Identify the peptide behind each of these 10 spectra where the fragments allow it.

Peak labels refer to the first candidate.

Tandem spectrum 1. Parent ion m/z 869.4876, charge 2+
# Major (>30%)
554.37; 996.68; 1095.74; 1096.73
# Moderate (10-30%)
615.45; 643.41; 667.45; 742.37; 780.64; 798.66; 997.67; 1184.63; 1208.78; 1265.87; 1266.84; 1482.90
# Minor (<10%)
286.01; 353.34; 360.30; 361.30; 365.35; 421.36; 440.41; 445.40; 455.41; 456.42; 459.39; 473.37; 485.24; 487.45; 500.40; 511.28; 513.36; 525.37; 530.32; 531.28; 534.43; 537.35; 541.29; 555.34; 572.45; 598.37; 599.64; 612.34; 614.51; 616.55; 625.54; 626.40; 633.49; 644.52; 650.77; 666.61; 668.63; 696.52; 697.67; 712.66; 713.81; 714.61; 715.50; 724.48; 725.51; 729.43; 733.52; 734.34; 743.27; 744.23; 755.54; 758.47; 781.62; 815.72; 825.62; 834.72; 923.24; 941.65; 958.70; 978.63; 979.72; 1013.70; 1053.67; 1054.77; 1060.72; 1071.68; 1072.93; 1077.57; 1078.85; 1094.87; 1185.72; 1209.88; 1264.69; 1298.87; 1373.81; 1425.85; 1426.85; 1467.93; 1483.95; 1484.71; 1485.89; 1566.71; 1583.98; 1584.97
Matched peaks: 440.41: y3, 554.37: y4, 667.45: y5, 780.64: y6, 996.68: y8, 1095.74: y9, 1208.78: y10, 1265.87: y11, 633.49: y11²⁺, 1425.85: y12, 1482.90: y13, 798.66: y14²⁺, 473.37: b5, 530.32: b6, 643.41: b7, 742.37: b8, 1071.68: b11, 1184.63: b12, 1298.87: b13, 1583.98: b15, 537.35: y4-NH3, 978.63: y8-H2O, 724.48: b8-H2O, 1053.67: b11-H2O, 445.40: a5, 615.45: a7, 531.28: b6 isotope, 555.34: y4 isotope, 644.52: b7 isotope, 668.63: y5 isotope, 743.27: b8 isotope, 781.62: y6 isotope, 997.67: y8 isotope, 1054.77: b11-H2O isotope, 1096.73: y9 isotope, 1185.72: b12 isotope, 1209.88: y10 isotope, 1266.84: y11 isotope, 1426.85: y12 isotope, 1483.95: y13 isotope
Candidate sequences:
1. AAIGC[+57.0215]GIVESILNWVK[+8.0142] (confidence 0.99)
Measured neutral mass: 1736.961 Da

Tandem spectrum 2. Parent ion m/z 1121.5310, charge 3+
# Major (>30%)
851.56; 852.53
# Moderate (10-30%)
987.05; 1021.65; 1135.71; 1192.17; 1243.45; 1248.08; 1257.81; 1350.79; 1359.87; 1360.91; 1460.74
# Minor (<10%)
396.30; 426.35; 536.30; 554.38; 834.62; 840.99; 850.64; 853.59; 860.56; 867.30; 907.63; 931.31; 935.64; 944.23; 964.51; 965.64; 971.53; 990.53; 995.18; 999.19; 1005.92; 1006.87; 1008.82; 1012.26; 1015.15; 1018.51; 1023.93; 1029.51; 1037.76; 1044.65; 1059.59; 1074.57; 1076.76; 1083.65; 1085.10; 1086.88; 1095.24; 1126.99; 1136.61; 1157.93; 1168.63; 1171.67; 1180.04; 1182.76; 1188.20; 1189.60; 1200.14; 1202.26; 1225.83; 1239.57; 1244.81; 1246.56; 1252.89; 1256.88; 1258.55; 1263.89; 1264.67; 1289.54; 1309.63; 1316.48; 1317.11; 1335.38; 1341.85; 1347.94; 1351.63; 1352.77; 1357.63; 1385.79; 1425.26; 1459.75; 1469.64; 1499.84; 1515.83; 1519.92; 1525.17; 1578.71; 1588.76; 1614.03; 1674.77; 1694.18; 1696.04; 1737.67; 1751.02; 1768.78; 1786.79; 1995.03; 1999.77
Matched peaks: 554.38: y5, 851.56: y8, 964.51: y9, 1021.65: y10, 1135.71: y11, 1263.89: y12, 1350.79: y13, 987.05: y19²⁺, 1037.76: y20²⁺, 1095.24: y21²⁺, 1188.20: y22²⁺, 1316.48: y24²⁺, 1359.87: y25²⁺, 1588.76: y29²⁺, 860.56: b8, 1289.54: b11, 1171.67: b21²⁺, 1200.14: b22²⁺, 1256.88: b23²⁺, 1243.45: y23-H2O²⁺, 971.53: b9-NH3, 1995.03: b18-H2O, 852.53: y8 isotope, 1136.61: y11 isotope, 1351.63: y13 isotope
Candidate sequences:
1. VSEEAESQQWDTSK[+8.0142]GDQVSQNGLPAEQGSPR[+10.0083] (confidence 0.99)
Measured neutral mass: 3361.571 Da

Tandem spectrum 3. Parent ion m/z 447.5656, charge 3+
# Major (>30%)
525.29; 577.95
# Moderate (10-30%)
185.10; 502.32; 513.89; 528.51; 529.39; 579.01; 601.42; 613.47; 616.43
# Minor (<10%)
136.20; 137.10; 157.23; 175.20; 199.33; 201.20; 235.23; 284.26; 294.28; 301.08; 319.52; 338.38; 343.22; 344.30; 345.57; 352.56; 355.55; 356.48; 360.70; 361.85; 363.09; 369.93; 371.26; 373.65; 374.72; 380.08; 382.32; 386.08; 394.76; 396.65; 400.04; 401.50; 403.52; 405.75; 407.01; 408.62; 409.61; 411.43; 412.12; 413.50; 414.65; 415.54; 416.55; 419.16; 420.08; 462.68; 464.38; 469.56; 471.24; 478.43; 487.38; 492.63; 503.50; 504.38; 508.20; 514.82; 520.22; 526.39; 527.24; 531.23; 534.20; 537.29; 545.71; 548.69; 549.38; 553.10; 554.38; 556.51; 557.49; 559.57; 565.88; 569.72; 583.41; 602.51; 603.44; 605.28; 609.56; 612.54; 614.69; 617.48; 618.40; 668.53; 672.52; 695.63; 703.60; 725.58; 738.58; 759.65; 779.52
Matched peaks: 175.20: y1, 668.53: y6, 577.95: y11²⁺, 185.10: b2, 601.42: b6, 672.52: b7, 602.51: b6 isotope
Candidate sequences:
1. SPLDSTAEPPAVR selected as M+1 (confidence 0.35)
2. SKAEAESLYQSK (confidence 0.20)
The fragments do not clearly separate these candidates.
Measured neutral mass: 1339.675 Da (M+1 peak)

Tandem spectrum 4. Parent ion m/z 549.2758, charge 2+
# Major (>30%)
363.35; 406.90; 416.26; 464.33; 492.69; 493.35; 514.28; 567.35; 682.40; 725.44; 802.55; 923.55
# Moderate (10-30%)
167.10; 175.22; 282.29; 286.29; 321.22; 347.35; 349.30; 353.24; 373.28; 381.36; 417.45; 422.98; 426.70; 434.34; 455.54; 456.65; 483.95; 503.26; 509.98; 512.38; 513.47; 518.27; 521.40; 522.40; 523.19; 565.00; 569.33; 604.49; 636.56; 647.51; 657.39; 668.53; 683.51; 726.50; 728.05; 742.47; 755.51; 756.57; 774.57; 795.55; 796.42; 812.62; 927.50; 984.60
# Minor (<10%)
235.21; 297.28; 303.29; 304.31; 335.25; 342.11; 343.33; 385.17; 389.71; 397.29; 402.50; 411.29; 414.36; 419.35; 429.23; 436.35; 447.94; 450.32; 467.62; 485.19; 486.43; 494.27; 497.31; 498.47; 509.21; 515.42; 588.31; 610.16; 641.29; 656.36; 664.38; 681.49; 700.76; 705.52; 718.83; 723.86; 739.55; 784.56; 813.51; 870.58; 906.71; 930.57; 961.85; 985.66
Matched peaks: 175.22: y1, 303.29: y2, 416.26: y3, 725.44: y5, 363.35: y5²⁺, 812.62: y6, 406.90: y6²⁺, 927.50: y7, 464.33: y7²⁺, 984.60: y8, 492.69: y8²⁺, 286.29: b3, 373.28: b4, 567.35: b5, 682.40: b6, 795.55: b7, 923.55: b8, 664.38: b6-H2O, 417.45: y3 isotope, 683.51: b6 isotope, 726.50: y5 isotope, 813.51: y6 isotope, 985.66: y8 isotope
Candidate sequences:
1. LGDSH[+57.0215]DLQR (confidence 0.60)
2. LGDSHD[+57.0215]LQR (confidence 0.15)
Localization is not certain.
Measured neutral mass: 1096.537 Da

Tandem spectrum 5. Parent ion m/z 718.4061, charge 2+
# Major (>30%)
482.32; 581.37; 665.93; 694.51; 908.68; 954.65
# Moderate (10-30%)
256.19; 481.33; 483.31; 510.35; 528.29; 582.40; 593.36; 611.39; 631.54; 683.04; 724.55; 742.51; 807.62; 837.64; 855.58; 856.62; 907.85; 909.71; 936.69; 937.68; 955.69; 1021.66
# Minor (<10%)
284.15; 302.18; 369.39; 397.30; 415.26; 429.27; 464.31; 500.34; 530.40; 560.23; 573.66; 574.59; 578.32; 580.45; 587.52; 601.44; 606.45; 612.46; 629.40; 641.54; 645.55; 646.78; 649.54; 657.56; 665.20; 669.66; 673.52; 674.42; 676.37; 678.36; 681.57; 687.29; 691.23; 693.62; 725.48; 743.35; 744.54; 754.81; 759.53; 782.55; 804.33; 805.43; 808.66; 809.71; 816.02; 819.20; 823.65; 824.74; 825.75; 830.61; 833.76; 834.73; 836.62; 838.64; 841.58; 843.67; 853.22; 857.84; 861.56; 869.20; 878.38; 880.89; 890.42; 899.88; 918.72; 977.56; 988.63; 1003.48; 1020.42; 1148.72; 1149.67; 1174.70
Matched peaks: 256.19: y2, 482.32: y4, 581.37: y5, 694.51: y6, 807.62: y7, 908.68: y8, 1021.66: y9, 302.18: b3, 415.26: b4, 528.29: b5, 629.40: b6, 742.51: b7, 855.58: b8, 954.65: b9, 464.31: y4-H2O, 284.15: b3-H2O, 397.30: b4-H2O, 510.35: b5-H2O, 611.39: b6-H2O, 724.55: b7-H2O, 837.64: b8-H2O, 936.69: b9-H2O, 500.34: a5, 601.44: a6, 483.31: y4 isotope, 582.40: y5 isotope, 612.46: b6-H2O isotope, 725.48: b7-H2O isotope, 743.35: b7 isotope, 808.66: y7 isotope, 838.64: b8-H2O isotope, 856.62: b8 isotope, 909.71: y8 isotope, 937.68: b9-H2O isotope, 955.69: b9 isotope
Candidate sequences:
1. EGDLITLLVPEAR[+10.0083] (confidence 0.99)
Measured neutral mass: 1434.798 Da

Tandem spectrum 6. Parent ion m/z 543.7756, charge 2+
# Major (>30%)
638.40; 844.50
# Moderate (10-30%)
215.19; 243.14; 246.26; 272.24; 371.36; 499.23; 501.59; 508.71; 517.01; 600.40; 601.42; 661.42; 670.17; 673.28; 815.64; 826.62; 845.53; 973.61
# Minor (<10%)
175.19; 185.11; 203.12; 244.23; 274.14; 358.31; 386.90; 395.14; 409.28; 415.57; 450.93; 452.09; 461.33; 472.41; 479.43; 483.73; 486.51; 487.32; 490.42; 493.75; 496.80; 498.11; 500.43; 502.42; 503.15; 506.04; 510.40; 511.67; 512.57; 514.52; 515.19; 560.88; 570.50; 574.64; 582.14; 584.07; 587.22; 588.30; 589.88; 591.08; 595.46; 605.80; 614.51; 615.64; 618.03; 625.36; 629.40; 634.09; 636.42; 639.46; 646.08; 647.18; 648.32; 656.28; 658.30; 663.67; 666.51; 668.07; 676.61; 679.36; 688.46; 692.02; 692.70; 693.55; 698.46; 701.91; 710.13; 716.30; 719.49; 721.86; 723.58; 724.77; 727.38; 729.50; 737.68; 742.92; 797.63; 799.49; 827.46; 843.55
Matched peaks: 185.11: y1, 272.24: y2, 371.36: y3, 499.23: y4, 600.40: y5, 729.50: y6, 844.50: y7, 973.61: y8, 243.14: b2, 358.31: b3, 588.30: b5, 716.30: b6, 815.64: b7, 698.46: b6-H2O, 215.19: a2, 601.42: y5 isotope, 845.53: y7 isotope
Candidate sequences:
1. IEDETQVSR[+10.0083] (confidence 0.99)
Measured neutral mass: 1085.537 Da

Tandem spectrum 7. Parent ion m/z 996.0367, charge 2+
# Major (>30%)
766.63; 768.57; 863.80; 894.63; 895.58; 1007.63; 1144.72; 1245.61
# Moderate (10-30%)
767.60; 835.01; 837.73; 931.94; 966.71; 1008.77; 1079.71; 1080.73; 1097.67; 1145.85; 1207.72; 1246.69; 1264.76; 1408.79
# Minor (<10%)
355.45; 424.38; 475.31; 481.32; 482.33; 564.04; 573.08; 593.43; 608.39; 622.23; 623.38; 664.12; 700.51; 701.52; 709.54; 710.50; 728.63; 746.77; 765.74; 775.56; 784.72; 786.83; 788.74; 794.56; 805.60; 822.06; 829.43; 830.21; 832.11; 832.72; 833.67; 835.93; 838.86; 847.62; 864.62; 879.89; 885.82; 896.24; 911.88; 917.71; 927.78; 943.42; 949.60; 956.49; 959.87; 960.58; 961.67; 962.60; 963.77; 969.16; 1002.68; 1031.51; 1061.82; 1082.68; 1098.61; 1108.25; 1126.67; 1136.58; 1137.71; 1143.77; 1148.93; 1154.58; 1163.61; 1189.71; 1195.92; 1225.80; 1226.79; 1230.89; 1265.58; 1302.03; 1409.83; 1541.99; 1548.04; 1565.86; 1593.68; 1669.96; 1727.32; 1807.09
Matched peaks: 355.45: y3, 709.54: y7, 766.63: y8, 837.73: y9, 894.63: y10, 1007.63: y11, 1144.72: y12, 1245.61: y13, 1408.79: y14, 835.01: y16²⁺, 863.80: y17²⁺, 931.94: y18²⁺, 847.62: b7, 1097.67: b9, 1154.58: b10, 1225.80: b11, 1565.86: b15, 1807.09: b18, 829.43: b7-H2O, 966.71: b8-H2O, 1079.71: b9-H2O, 1136.58: b10-H2O, 1207.72: b11-H2O, 1264.76: b12-H2O, 956.49: a8, 767.60: y8 isotope, 838.86: y9 isotope, 895.58: y10 isotope, 1008.77: y11 isotope, 1098.61: b9 isotope, 1145.85: y12 isotope, 1246.69: y13 isotope, 1409.83: y14 isotope
Candidate sequences:
1. EK[+8.0142]GPYYTHLGAGPSVAAVR[+10.0083] (confidence 0.99)
Measured neutral mass: 1990.059 Da

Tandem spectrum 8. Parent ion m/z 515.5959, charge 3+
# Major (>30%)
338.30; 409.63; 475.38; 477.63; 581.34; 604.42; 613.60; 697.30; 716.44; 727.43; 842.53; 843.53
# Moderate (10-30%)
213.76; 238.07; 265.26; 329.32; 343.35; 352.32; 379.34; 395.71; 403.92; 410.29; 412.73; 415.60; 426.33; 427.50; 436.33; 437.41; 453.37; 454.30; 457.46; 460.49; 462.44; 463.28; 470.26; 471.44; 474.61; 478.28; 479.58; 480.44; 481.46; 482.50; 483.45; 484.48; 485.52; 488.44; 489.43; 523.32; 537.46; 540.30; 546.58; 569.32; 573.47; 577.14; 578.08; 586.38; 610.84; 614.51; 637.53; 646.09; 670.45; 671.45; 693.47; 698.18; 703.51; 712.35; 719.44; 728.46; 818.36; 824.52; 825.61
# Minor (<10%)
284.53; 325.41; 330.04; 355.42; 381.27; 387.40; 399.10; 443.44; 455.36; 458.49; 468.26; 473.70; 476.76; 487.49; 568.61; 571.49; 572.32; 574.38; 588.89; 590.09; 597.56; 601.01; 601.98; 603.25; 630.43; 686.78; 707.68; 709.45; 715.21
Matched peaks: 325.41: y3, 454.30: y4, 569.32: y5, 670.45: y6, 727.43: y7, 842.53: y8, 471.44: y9²⁺, 475.38: b4, 604.42: b5, 703.51: b6, 409.63: b7²⁺, 546.58: b10²⁺, 610.84: b11²⁺, 436.33: y4-H2O, 355.42: y7-H2O²⁺, 586.38: b5-H2O, 455.36: y4 isotope, 671.45: y6 isotope, 728.46: y7 isotope, 843.53: y8 isotope
Candidate sequences:
1. R[+10.0083]K[+8.0142]GDEVDGTDEVAK[+8.0142] (confidence 0.99)
Measured neutral mass: 1543.766 Da

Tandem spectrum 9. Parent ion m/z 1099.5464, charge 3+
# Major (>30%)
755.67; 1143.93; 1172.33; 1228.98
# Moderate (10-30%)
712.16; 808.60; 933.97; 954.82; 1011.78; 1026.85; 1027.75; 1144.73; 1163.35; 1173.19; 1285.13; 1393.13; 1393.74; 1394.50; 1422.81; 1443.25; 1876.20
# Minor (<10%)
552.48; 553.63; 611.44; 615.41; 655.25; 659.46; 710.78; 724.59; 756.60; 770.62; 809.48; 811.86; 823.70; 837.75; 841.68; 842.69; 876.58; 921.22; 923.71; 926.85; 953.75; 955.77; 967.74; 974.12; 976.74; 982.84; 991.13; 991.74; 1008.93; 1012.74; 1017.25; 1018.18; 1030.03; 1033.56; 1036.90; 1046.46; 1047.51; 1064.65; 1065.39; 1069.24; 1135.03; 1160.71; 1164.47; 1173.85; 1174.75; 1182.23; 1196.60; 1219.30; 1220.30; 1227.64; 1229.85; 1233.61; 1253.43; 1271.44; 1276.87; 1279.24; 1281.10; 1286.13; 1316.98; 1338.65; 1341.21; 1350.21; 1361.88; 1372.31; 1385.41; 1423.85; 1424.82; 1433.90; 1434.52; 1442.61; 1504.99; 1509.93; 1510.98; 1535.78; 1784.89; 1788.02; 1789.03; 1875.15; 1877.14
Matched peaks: 552.48: y4, 808.60: y7, 923.71: y8, 1422.81: y12, 712.16: y12²⁺, 1509.93: y13, 755.67: y13²⁺, 876.58: y15²⁺, 991.13: y17²⁺, 1026.85: y18²⁺, 1143.93: y20²⁺, 1172.33: y21²⁺, 1228.98: y22²⁺, 1285.13: y23²⁺, 1393.13: y25²⁺, 841.68: b8, 954.82: b9, 1011.78: b10, 1316.98: b13, 1788.02: b17, 1875.15: b18, 1163.35: y21-H2O²⁺, 823.70: b8-H2O, 809.48: y7 isotope, 842.69: b8 isotope, 955.77: b9 isotope, 1012.74: b10 isotope, 1423.85: y12 isotope, 1510.98: y13 isotope
Candidate sequences:
1. ADIIVSELLGSFADNELSPEC[+57.0215]LDGAQHFLK[+8.0142] (confidence 0.99)
Measured neutral mass: 3295.617 Da

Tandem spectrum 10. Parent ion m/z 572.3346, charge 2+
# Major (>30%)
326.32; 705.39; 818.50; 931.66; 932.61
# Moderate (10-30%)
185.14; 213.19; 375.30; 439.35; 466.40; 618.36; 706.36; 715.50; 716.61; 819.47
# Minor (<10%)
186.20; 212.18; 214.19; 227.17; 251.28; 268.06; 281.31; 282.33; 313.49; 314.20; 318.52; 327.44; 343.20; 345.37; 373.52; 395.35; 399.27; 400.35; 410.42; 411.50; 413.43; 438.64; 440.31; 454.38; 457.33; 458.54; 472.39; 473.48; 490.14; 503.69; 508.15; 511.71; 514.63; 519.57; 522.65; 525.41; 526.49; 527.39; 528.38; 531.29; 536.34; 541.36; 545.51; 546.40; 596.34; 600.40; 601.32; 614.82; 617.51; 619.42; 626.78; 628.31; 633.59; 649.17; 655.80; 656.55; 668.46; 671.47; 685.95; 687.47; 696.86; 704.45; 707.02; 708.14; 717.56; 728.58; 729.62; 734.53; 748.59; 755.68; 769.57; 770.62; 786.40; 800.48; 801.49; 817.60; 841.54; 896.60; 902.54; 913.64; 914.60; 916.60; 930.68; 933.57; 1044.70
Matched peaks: 212.18: y2, 375.30: y3, 618.36: y5, 705.39: y6, 818.50: y7, 931.66: y8, 466.40: y8²⁺, 1044.70: y9, 213.19: b2, 326.32: b3, 439.35: b4, 526.49: b5, 769.57: b7, 472.39: y4-H2O, 600.40: y5-H2O, 601.32: y5-NH3, 687.47: y6-H2O, 800.48: y7-H2O, 913.64: y8-H2O, 185.14: a2, 440.31: b4 isotope, 527.39: b5 isotope, 619.42: y5 isotope, 706.36: y6 isotope, 770.62: b7 isotope, 819.47: y7 isotope
Candidate sequences:
1. VLLLSQDYGK[+8.0142] (confidence 0.99)
Measured neutral mass: 1142.655 Da

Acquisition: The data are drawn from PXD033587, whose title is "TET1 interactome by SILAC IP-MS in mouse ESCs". The material is from Mus musculus. Sample conditions: material: embryonic stem cells; silac mix: empty vector IP (light) vs Tet1 FLAG IP (heavy). Protease: trypsin. These are CID spectra acquired on LTQ Orbitrap Velos. Fragment tolerance: 0.5 m/z.